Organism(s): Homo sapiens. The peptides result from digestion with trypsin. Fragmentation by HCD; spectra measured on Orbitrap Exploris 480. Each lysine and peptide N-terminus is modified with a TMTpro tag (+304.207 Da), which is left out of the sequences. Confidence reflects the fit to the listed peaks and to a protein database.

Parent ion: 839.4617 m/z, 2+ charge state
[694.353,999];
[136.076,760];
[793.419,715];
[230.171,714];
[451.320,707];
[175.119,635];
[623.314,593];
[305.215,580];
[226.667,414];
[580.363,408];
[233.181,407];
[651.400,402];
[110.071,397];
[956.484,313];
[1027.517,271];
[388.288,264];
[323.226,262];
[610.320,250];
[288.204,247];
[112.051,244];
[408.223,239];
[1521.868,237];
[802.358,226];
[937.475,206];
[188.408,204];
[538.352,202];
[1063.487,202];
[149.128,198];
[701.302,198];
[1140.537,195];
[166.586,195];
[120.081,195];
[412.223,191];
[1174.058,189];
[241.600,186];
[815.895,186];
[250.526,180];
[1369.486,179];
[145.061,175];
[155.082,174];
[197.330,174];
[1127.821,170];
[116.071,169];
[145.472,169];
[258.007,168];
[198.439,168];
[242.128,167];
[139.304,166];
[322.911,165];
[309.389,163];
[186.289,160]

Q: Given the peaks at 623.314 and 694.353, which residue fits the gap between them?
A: Measured gap 71.039 versus residue mass 71.037: a match to alanine (A).

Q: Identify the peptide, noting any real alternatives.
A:
1. CSQAVYAAEK (confident, 99%)

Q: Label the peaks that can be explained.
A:
136.076: immonium Y
305.215: cleaved tag
408.223: b1
451.320: y1
580.363: y2
623.314: b3
651.400: y3
694.353: b4
793.419: b5
956.484: b6
1027.517: b7

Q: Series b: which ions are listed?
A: b1, b3, b4, b5, b6 and b7.

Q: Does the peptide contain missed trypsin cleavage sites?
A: No site was missed.